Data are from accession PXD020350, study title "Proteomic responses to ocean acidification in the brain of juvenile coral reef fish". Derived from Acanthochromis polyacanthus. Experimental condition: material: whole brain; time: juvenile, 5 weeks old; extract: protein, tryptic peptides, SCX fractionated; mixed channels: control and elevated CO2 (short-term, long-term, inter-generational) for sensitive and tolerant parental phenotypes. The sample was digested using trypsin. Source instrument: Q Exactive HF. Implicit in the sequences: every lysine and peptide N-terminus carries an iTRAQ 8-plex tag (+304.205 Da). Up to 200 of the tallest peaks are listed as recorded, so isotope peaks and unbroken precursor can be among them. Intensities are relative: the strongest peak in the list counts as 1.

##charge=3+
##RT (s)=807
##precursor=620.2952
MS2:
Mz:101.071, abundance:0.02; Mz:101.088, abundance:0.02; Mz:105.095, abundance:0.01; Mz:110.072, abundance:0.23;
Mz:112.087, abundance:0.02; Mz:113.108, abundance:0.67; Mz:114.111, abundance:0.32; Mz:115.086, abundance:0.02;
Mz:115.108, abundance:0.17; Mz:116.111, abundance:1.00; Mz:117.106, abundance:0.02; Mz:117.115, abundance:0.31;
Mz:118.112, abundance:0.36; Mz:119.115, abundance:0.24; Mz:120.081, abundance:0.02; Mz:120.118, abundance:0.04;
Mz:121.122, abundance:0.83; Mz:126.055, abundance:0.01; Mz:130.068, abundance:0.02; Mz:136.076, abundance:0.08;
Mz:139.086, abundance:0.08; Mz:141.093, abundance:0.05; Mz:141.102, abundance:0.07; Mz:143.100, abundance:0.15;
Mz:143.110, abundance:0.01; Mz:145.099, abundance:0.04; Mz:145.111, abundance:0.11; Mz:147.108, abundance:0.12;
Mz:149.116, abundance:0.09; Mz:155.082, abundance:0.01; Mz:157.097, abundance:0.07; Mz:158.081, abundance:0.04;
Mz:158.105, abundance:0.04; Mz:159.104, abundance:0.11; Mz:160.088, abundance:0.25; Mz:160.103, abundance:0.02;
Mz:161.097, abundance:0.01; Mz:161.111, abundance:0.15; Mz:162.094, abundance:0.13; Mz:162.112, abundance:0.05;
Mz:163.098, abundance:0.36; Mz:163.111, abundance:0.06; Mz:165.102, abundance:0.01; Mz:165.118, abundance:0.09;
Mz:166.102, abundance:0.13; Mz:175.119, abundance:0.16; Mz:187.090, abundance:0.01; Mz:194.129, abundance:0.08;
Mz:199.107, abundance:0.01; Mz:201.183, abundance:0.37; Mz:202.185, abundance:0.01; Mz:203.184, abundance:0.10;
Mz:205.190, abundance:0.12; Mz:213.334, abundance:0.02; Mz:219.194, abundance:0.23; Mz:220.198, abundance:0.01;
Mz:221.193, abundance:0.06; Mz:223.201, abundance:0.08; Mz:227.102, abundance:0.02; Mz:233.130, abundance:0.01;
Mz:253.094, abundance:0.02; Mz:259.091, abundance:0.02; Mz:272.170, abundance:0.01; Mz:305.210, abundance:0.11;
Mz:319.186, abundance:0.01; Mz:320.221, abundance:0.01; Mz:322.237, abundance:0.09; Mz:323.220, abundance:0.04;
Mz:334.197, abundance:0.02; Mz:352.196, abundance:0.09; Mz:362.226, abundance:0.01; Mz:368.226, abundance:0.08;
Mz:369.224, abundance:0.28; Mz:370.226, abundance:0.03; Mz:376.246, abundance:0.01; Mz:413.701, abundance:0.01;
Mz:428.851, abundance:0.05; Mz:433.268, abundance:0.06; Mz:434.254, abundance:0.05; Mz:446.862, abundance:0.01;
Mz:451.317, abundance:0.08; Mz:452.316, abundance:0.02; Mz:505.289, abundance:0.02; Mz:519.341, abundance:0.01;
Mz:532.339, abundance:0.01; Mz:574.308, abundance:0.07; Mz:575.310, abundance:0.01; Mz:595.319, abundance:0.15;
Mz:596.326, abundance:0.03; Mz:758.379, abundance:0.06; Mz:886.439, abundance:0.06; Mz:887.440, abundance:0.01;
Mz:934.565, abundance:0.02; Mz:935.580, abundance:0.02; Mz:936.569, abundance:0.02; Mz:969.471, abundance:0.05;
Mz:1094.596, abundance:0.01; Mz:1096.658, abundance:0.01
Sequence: PGDHDM(+15.99)GAYPEPPR 99%
Modifications: oxidation on M6
Formula: C73[13C]7H119N22[15N]O26S
Calculated mass: 1857.8623 Da
Matched intensity: 56%
Source protein: NADH dehydrogenase [ubiquinone] 1 beta subcomplex subunit 10 (A0A3Q1FQX8)
Protein's organism: Acanthochromis polyacanthus
Neutral mass: 1857.864 Da
Order taken from the database: P1-D3, H4-D5, G7-A8, P10-E11
Peak identities: 116.111 tag reporter; 121.122 tag reporter; 113.108 tag reporter; 118.112 tag reporter; 114.111 tag reporter; 117.115 tag reporter; 369.224 y3; 119.115 tag reporter; 110.072 immonium H; 115.108 tag reporter; 175.119 y1; 595.319 y5; 305.210 cleaved tag; 352.196 y3-NH3; 136.076 immonium Y; 574.308 b3; 758.379 y6; 886.439 y8; 969.471 y9-CH4SO; 120.118 tag reporter; 596.326 y5 isotope; 370.226 y3 isotope; 117.106 tag reporter; 112.087 immonium R-NH3; 272.170 y2; 887.440 y8 isotope; 575.310 b3 isotope; 413.701 b5++